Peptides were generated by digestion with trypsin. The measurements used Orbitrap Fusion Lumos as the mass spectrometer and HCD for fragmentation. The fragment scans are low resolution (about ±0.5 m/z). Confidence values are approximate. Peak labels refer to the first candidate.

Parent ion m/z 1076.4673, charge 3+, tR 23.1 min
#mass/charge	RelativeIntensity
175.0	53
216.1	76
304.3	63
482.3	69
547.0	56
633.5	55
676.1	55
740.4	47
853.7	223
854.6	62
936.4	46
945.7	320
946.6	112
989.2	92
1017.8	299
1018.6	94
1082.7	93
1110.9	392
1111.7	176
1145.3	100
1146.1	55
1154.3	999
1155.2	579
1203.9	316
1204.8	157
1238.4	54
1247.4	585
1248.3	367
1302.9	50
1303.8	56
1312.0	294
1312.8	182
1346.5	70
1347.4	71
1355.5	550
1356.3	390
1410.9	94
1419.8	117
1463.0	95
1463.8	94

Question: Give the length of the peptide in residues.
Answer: It has 32 residues.

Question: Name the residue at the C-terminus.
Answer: Arginine, R.

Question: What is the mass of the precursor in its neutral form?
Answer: 3226.380 Da. Working: subtract the proton mass 1.00728 from the m/z, then multiply by 3.

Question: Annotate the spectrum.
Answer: 175.0 [y1+]; 304.3 [b3+]; 482.3 [y10++]; 547.0 [y11++]; 633.5 [y6+]; 676.1 [y13++]; 740.4 [y14++]; 853.7 [y16++]; 936.4 [y18-H2O++]; 945.7 [y18++]; 989.2 [y19++]; 1017.8 [y20++]; 1110.9 [y22++]; 1145.3 [y23-H2O++ or y23-NH3++]; 1154.3 [y23++]; 1203.9 [y24++]; 1247.4 [y25++]; 1312.0 [y26++]; 1355.5 [y27++]; 1410.9 [y28-NH3++]; 1463.0 [y29++]

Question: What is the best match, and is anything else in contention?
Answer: VGFSQSESVSGEGSPSPEEEEEGSGEGASSRR (prob. 0.99)